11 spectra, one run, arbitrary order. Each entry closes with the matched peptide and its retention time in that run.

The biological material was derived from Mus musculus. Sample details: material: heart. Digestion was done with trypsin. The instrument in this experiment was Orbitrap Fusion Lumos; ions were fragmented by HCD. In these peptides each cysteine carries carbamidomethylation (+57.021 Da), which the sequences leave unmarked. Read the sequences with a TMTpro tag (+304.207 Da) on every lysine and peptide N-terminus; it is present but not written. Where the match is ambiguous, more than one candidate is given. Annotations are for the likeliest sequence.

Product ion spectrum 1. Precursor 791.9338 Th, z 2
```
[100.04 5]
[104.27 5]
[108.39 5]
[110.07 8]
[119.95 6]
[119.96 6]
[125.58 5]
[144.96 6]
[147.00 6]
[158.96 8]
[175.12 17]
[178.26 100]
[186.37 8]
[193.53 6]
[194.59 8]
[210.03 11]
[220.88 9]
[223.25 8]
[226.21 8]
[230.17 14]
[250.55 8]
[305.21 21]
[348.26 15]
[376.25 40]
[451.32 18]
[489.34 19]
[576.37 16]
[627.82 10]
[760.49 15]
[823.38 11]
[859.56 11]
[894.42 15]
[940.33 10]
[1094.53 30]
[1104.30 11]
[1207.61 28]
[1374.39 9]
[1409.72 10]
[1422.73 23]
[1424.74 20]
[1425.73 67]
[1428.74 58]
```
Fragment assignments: y1 at 175.12, tag ion at 305.21, a1 at 348.26, b1 at 376.25, b2 at 489.34, b3 at 576.37, b5 at 760.49, y8 at 823.38, b6 at 859.56, y9 at 894.42, y11 at 1094.53, y12 at 1207.61
Top candidate: ALSIAVTGSGSCR
P(correct): 99%
Eluted at 48.2 min

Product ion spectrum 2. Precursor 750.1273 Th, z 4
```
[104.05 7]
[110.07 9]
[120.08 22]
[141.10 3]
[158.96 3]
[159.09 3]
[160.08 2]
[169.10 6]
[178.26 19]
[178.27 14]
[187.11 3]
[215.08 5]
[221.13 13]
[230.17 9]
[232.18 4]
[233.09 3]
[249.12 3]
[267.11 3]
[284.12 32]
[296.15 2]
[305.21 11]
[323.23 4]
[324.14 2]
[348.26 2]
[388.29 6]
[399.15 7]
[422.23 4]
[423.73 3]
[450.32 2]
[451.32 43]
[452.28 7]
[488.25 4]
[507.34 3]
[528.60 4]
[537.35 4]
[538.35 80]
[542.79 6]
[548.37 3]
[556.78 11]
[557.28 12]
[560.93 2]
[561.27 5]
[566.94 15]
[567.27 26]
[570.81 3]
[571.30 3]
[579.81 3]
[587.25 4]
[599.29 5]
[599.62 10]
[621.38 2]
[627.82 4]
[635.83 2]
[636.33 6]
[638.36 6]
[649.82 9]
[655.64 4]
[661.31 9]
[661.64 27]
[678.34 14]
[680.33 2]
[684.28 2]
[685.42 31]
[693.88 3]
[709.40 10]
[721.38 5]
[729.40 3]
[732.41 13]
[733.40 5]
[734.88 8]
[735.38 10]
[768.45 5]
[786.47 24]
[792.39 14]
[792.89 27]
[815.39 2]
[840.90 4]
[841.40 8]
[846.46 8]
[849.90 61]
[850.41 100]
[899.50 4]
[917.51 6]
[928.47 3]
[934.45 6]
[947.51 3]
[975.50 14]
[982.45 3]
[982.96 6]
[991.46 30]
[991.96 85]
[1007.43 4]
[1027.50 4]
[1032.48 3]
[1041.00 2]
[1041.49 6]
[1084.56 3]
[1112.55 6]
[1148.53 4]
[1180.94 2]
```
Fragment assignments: imm. M at 104.05, imm. H at 110.07, imm. F at 120.08, int(PA-CO) at 141.10, imm. W at 159.09, int(PA) at 169.10, int(MT-H2O) at 215.08, int(TF-CO) at 221.13, int(MT) at 233.09, int(TF) at 249.12, int(HE) at 267.11, int(DPA) at 284.12, int(HW-CO) at 296.15, tag ion at 305.21, int(HW) at 324.14, int(DDPA) at 399.15, b4^2 at 423.73, y1 at 451.32, b1 at 452.28, b5^2 at 488.25, b10^3 at 528.60, y2 at 538.35, b6^2 at 556.78, b6^2 M+1 at 557.28, b11^3 at 566.94, b11^3 M+1 at 567.27, b12^3 at 599.29, b12^3 M+1 at 599.62, b2 at 638.36, b7^2 at 649.82, b14^3 at 661.31, b8^2 at 678.34, y3 at 685.42, b3 at 709.40, b9^2 at 734.88, b9^2 M+1 at 735.38, y4-H2O at 768.45, y4 at 786.47, b10^2 at 792.39, b10^2 M+1 at 792.89, b11-H2O^2 at 840.90, b11-H2O^2 M+1 at 841.40, b4 at 846.46, b11^2 at 849.90, b11^2 M+1 at 850.41, y5-H2O at 899.50, y5 at 917.51, a5 at 947.51, b5 at 975.50, b14-H2O^2 at 982.45, b14-H2O^2 M+1 at 982.96, b14^2 at 991.46, b15^2 at 1041.00, b6 at 1112.55
Top candidate: FWAHEHWGLDDPADVMTFSK
P(correct): 99%
Eluted at 88.4 min

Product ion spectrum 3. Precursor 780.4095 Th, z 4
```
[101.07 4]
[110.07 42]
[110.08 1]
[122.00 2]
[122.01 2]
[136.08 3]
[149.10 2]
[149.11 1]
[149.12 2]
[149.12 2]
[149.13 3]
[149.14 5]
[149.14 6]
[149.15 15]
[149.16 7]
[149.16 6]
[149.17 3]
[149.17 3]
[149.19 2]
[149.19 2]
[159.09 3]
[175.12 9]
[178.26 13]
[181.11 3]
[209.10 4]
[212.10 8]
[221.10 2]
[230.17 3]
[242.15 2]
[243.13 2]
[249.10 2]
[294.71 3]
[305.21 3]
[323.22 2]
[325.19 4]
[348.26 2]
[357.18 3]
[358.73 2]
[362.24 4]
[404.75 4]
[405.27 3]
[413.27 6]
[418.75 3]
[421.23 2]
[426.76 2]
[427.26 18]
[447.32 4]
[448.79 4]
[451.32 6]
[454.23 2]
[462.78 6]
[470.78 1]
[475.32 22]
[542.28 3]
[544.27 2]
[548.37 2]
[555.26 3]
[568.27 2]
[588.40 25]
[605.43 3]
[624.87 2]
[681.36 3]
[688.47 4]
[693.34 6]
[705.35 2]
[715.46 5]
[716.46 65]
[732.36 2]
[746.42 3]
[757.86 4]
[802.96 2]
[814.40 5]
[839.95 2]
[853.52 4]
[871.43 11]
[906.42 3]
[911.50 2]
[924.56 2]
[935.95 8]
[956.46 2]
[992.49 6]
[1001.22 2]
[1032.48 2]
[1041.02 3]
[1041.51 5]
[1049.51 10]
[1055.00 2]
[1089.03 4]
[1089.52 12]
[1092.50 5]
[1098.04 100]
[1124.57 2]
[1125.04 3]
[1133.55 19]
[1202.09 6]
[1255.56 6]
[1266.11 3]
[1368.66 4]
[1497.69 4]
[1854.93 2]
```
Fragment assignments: imm. Q at 101.07, imm. H at 110.07, imm. Y at 136.08, imm. W at 159.09, y1 at 175.12, int(HA-CO) at 181.11, int(HA) at 209.10, int(PN) at 212.10, int(IQ) at 242.15, int(LE) at 243.13, tag ion at 305.21, int(PNL) at 325.19, int(NLE) at 357.18, b1 at 362.24, b5-NH3^2 at 418.75, b5^2 at 427.26, a2 at 447.32, int(PNLE) at 454.23, b6^2 at 462.78, b2 at 475.32, y4-NH3 at 542.28, y8^2 at 555.26, int(PNLEN) at 568.27, b3 at 588.40, b9^2 at 624.87, int(PNLENI) at 681.36, a4 at 688.47, y10^2 at 693.34, y5-NH3 at 705.35, b4 at 716.46, y17^3 at 732.36, b11^2 at 746.42, y11^2 at 757.86, b12^2 at 802.96, y12^2 at 814.40, b5 at 853.52, y13^2 at 871.43, y7-NH3 at 906.42, b6 at 924.56, y14^2 at 935.95, y15^2 at 992.49, y16^2 at 1049.51, y17-H2O^2 at 1089.03, y17-NH3^2 at 1089.52, y8-NH3 at 1092.50, y17^2 at 1098.04, y18-NH3^2 at 1125.04, y18^2 at 1133.55, y19^2 at 1202.09, y9-NH3 at 1255.56, y20^2 at 1266.11, y11-NH3 at 1497.69
Top candidate: GIIQHAPNLENIELYWNSYNNRR
P(correct): 99%
Eluted at 84.1 min

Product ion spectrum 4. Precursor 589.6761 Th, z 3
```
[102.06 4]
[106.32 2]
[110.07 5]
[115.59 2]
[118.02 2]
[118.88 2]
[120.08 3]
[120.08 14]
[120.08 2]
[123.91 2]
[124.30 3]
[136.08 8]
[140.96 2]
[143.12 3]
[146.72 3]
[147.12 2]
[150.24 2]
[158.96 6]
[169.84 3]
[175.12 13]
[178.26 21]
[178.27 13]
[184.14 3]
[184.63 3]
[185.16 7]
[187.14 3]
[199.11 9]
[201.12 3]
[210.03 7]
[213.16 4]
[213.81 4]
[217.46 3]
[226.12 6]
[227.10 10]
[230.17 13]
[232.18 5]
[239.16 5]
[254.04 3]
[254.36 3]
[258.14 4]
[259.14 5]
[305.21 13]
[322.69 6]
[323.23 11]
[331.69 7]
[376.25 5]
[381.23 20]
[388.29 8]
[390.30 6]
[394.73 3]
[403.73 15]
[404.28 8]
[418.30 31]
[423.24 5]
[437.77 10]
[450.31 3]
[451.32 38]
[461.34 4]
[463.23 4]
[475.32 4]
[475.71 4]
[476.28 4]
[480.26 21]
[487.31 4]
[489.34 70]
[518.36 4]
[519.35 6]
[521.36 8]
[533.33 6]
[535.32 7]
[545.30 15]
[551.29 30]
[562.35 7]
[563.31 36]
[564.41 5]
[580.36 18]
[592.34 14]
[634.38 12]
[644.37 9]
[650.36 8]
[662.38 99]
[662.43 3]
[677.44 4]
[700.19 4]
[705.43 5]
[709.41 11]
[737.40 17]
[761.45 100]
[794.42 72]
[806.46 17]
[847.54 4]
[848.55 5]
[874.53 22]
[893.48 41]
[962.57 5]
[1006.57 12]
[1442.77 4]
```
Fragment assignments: imm. F at 120.08, y1 at 175.12, int(VI-CO) at 185.16, int(VI) at 213.16, int(SVA) at 258.14, y2-NH3 at 259.14, tag ion at 305.21, y3 at 423.24, y4-NH3 at 463.23, b3 at 476.28, y4 at 480.26, a4 at 535.32, b4-H2O at 545.30, y5 at 551.29, b4 at 563.31, a5 at 634.38, b5-H2O at 644.37, y6 at 650.36, b5 at 662.38, y7 at 737.40, b6 at 761.45, y8 at 794.42, b7 at 874.53, y9 at 893.48, y10 at 1006.57
Top candidate: GGGSVVIVGSVAGFTR
P(correct): 99%
Another precursor seems to contribute: VMGLGLSPEEK, charge 3, m/z 590.01; its peaks: y1 at 451.32, y2 at 580.36, b3 at 592.34, b4 at 705.43, y3 at 709.41, y4 at 806.46, b7 at 962.57
Eluted at 68.4 min

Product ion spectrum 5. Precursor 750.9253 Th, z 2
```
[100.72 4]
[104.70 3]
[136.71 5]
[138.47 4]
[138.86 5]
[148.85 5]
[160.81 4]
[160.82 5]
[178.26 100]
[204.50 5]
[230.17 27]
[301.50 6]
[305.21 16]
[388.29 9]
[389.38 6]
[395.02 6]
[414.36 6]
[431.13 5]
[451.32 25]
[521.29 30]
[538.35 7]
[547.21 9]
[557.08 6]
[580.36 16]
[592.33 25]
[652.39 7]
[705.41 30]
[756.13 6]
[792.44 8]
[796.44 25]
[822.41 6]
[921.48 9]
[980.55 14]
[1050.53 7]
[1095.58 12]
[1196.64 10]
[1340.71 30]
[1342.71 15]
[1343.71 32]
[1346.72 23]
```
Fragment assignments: tag ion at 305.21, y1 at 451.32, b2 at 521.29, y2 at 580.36, b3 at 592.33, b4 at 705.41, b5 at 792.44, y4 at 796.44, b6 at 921.48, y6 at 980.55, b7 at 1050.53, y7 at 1095.58
Top candidate: TDAISEEK
P(correct): 99%
Eluted at 31.0 min

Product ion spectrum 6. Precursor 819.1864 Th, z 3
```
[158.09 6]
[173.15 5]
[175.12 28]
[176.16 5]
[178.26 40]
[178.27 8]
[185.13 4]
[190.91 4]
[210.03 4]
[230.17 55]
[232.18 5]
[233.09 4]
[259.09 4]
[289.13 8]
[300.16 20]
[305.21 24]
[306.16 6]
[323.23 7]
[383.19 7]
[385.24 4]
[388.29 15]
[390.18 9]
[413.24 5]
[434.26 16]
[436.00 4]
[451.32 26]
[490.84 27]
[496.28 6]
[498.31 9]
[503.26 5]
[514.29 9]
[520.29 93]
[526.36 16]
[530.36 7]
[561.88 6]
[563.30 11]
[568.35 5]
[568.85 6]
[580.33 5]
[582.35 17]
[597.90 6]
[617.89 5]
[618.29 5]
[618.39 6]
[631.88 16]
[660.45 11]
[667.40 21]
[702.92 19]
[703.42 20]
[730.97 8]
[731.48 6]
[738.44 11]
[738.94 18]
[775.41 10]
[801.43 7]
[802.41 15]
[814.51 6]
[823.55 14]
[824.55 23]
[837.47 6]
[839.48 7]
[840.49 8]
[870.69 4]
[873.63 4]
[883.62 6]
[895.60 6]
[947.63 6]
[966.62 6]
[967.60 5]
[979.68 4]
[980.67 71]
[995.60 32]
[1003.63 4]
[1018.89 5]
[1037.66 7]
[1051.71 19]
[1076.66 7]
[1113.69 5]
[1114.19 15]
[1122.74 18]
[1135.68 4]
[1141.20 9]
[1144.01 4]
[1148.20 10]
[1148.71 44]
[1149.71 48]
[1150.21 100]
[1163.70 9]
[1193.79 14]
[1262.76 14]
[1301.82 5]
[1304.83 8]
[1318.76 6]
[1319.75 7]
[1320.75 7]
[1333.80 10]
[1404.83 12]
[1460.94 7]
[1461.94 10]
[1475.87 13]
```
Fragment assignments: tag ion at 305.21, b1 at 434.26, y1 at 451.32, y3^2 at 490.84, b3^2 at 498.31, y4^2 at 526.36, y5^2 at 561.88, b2 at 563.30, b5^2 at 582.35, b6^2 at 631.88, b7^2 at 667.40, b8^2 at 702.92, b8^2 M+1 at 703.42, y9^2 at 730.97, b9^2 at 738.44, b9^2 M+1 at 738.94, y2 at 883.62, a3 at 967.60, y3 at 980.67, b3 at 995.60, y4 at 1051.71, y5 at 1122.74, b5 at 1163.70, y6 at 1193.79, b6 at 1262.76, b7 at 1333.80, b8 at 1404.83, y9 at 1460.94, y9 M+1 at 1461.94, b9 at 1475.87
Top candidate: EEKPAVAAAPKK
P(correct): 99%
Eluted at 33.7 min

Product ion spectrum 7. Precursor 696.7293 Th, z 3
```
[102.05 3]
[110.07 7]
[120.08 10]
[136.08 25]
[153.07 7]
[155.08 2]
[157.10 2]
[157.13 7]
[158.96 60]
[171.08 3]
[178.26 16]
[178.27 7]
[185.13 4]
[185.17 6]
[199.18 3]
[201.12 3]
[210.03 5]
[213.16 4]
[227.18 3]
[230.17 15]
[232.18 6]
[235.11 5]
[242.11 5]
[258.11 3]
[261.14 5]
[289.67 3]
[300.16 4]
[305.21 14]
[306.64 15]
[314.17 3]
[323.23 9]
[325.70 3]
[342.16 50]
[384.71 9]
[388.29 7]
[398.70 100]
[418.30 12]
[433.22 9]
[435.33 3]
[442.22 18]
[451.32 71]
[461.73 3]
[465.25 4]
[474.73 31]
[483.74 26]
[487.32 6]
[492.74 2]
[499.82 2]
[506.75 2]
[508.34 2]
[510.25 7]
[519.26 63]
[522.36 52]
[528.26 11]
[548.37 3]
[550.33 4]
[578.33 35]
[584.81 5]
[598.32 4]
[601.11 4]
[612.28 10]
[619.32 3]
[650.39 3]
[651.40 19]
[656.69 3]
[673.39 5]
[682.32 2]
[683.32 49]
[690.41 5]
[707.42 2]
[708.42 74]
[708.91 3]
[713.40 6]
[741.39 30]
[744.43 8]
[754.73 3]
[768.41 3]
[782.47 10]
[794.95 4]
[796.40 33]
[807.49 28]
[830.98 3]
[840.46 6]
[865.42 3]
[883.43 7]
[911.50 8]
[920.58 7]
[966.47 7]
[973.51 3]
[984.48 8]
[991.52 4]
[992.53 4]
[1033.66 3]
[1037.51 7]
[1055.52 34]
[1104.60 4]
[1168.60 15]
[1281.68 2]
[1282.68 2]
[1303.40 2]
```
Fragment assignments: imm. E at 102.05, int(GEA) at 258.11, tag ion at 305.21, y1 at 451.32, b1 at 465.25, y2 at 522.36, b2 at 612.28, b3-CH4SO at 619.32, y3 at 651.40, b3 at 683.32, y4-H2O at 690.41, y4 at 708.42, a4 at 768.41, b4 at 796.40, y5 at 807.49, b5-H2O at 865.42, b5 at 883.43, y6 at 920.58, b6-H2O at 966.47, b6 at 984.48, b7-CH4SO at 991.52, b7-CH4SO M+1 at 992.53, y7 at 1033.66, b7-H2O at 1037.51, b7 at 1055.52, b8-CH4SO at 1104.60, b8 at 1168.60, b9 at 1281.68, b9 M+1 at 1282.68
Top candidate: CM[Oxidation]ALSTAILVGEAK
P(correct): 99%
Eluted at 74.9 min

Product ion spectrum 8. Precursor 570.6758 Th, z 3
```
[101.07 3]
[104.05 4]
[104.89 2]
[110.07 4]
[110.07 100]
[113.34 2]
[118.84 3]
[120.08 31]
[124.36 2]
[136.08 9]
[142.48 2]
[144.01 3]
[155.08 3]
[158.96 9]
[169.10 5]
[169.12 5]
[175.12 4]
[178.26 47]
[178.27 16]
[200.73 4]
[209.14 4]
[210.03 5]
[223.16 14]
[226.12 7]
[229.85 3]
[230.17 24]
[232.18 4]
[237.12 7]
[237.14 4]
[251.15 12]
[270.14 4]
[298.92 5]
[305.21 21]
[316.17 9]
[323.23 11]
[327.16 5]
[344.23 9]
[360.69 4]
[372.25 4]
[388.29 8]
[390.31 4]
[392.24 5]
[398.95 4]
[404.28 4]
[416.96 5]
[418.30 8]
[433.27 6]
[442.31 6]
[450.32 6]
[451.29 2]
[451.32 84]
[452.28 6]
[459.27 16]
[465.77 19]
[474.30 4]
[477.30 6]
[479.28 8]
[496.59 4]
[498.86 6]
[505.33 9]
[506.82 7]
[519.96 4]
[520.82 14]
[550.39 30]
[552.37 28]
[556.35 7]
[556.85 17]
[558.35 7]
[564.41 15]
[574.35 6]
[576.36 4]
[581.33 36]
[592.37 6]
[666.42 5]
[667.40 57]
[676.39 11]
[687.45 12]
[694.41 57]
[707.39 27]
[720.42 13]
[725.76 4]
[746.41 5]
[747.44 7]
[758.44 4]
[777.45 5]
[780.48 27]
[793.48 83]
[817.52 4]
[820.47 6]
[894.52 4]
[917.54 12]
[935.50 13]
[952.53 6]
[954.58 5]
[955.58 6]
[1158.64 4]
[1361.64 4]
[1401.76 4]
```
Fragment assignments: imm. H at 110.07, imm. F at 120.08, int(VH-CO) at 209.14, int(HI-CO) at 223.16, int(VH) at 237.14, int(HI) at 251.15, tag ion at 305.21, y1 at 451.32, b1 at 452.28, y5^2 at 459.27, b5^2 at 465.77, y2 at 552.37, b2 at 581.33, a3 at 666.42, y3 at 667.40, b3-H2O at 676.39, b3 at 694.41, y4 at 780.48, b4 at 793.48, y5 at 917.54, b7 at 1158.64
Top candidate: FELVHIDTK
P(correct): 99%
Eluted at 65.1 min

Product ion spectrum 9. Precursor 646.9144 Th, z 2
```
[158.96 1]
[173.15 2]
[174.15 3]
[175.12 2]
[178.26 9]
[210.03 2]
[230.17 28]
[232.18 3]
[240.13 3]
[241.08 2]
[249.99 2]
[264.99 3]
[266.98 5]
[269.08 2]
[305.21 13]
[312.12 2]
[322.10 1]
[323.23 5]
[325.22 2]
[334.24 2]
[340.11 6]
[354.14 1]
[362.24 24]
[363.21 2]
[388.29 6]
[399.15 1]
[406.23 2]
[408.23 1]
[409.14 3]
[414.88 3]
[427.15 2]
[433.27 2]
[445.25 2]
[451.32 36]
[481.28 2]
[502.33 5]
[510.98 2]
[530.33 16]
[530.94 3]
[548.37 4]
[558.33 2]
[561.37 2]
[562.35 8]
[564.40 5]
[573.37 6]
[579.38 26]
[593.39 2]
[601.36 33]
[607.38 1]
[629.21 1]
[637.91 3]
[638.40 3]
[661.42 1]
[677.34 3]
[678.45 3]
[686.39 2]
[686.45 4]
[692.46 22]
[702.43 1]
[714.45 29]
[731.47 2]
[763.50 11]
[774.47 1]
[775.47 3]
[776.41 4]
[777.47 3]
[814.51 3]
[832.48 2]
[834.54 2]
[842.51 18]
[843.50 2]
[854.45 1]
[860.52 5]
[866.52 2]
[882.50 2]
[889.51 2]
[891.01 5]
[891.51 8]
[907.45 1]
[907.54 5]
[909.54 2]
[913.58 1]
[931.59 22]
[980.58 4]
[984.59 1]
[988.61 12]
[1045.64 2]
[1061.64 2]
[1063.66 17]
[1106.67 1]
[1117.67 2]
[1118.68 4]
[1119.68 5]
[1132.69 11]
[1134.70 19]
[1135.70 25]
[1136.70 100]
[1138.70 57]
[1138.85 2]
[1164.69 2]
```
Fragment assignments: int(PAA) at 240.13, tag ion at 305.21, a1 at 334.24, b1 at 362.24, y1 at 451.32, int(PAAIQ) at 481.28, a3 at 502.33, b3 at 530.33, y2-H2O at 561.37, y2-NH3 at 562.35, a4 at 573.37, y2 at 579.38, b4 at 601.36, precursor-H2O^2 at 637.91, precursor-NH3^2 at 638.40, a5 at 686.45, y3 at 692.46, b5 at 714.45, y4 at 763.50, a6 at 814.51, y5 at 834.54, b6 at 842.51, y6 at 931.59
Top candidate: GPAAIQK
P(correct): 99%
Eluted at 32.4 min

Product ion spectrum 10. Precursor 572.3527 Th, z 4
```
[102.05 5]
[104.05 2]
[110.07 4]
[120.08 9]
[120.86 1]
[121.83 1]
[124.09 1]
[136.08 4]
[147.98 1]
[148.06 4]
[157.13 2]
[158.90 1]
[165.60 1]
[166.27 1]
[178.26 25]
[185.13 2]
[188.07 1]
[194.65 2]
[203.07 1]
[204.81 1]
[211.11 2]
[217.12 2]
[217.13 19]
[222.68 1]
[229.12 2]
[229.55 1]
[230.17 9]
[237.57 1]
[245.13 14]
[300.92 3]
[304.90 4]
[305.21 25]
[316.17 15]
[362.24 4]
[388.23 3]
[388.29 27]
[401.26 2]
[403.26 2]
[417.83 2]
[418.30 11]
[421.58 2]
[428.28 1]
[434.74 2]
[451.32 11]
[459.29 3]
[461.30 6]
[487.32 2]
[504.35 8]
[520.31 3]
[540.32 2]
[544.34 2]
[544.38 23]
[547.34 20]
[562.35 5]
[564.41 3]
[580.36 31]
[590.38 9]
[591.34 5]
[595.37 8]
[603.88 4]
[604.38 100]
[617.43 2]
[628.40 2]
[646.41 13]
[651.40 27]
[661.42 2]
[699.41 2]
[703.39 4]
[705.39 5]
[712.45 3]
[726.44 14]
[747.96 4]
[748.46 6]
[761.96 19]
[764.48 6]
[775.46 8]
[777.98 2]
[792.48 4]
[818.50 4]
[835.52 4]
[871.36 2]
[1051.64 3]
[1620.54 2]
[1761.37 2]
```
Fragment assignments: imm. E at 102.05, imm. F at 120.08, y1 at 148.06, int(AI-CO) at 157.13, int(AI) at 185.13, int(EV-H2O) at 211.11, int(PF-CO) at 217.13, int(EV) at 229.12, int(PF) at 245.13, tag ion at 305.21, int(PFA) at 316.17, b1 at 418.30, int(AK) at 504.35, y7^2 at 540.32, b2 at 547.34, y2-H2O at 562.35, y2 at 580.36, b5-H2O^2 at 595.37, b5^2 at 604.38, int(IAK) at 617.43, b3-H2O at 628.40, b3 at 646.41, y3 at 651.40, int(VEK) at 661.42, b7^2 at 726.44, y8-NH3^2 at 747.96, int(KPFA) at 748.46, b8^2 at 761.96, y4 at 764.48, b4 at 775.46, b9^2 at 818.50, y5 at 835.52
Top candidate: IEVEKPFAIAKE
P(correct): 99%
Eluted at 71.1 min

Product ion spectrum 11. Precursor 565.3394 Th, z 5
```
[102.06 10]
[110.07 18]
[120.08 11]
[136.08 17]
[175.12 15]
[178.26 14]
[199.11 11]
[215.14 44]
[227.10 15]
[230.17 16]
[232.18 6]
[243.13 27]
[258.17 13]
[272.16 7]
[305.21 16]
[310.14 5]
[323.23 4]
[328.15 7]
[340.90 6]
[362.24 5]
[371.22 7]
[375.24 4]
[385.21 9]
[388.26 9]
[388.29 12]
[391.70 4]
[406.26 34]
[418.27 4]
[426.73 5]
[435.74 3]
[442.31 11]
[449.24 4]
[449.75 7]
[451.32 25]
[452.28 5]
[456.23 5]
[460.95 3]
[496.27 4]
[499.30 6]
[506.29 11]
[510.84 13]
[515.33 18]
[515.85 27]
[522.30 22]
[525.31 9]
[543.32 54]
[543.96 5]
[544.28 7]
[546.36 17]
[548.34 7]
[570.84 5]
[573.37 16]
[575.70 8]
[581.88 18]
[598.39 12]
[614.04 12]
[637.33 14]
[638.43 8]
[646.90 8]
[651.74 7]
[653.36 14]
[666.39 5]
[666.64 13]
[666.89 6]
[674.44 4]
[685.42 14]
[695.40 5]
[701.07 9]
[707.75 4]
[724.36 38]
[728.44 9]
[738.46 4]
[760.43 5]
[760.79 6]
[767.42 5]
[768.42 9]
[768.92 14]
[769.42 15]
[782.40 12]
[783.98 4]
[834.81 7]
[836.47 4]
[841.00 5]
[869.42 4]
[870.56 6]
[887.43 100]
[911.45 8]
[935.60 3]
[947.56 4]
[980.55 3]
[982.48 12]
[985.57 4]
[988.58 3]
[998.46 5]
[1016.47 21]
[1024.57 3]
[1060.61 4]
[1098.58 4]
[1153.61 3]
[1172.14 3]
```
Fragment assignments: imm. E at 102.06, imm. H at 110.07, imm. F at 120.08, b2^2 at 272.16, tag ion at 305.21, int(PET-H2O) at 310.14, int(PET) at 328.15, b4^2 at 385.21, b1 at 406.26, b5-H2O^2 at 426.73, b5^2 at 435.74, y1 at 451.32, a2 at 515.33, y3^2 at 515.85, b2-H2O at 525.31, b2 at 543.32, y4^2 at 573.37, y6^3 at 575.70, y2 at 598.39, y7^3 at 614.04, y5^2 at 646.90, y8^3 at 651.74, y9^3 at 685.42, y10^3 at 728.44, y11^3 at 760.79, b4 at 769.42, b7 at 1098.58
Top candidate: THPETLDKFDKFK
P(correct): 99%
Eluted at 49.6 min